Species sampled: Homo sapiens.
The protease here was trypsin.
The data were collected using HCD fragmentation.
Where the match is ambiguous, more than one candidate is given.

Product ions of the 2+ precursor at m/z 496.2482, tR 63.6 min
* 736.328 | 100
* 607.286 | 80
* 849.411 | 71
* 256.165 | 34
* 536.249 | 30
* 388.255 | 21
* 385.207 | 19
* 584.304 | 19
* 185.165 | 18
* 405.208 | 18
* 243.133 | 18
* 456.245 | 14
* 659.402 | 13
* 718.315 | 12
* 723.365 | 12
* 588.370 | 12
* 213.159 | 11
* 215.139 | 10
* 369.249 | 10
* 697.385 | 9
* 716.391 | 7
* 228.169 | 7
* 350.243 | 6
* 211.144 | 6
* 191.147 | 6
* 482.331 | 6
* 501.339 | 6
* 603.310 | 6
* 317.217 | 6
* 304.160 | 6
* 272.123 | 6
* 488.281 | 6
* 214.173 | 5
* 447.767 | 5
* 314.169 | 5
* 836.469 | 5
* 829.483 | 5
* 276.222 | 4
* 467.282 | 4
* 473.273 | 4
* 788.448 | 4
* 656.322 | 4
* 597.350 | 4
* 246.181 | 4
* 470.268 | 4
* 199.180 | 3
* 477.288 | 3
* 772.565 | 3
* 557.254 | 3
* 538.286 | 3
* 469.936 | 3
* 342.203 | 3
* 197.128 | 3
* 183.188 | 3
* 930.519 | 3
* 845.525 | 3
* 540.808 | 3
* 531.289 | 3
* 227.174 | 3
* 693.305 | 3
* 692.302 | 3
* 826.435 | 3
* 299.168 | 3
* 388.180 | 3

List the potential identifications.
1. (+43.01)-VLEAMTER [very high, 99%]

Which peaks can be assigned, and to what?
mz,ion
215.139,int(LE-CO)
228.169,a2
243.133,int(LE)
256.165,b2
304.160,y2
314.169,int(LEA)
385.207,b3
388.180,y3-NH3
405.208,y3
456.245,b4
536.249,y4
607.286,y5
718.315,y6-H2O
736.328,y6
849.411,y7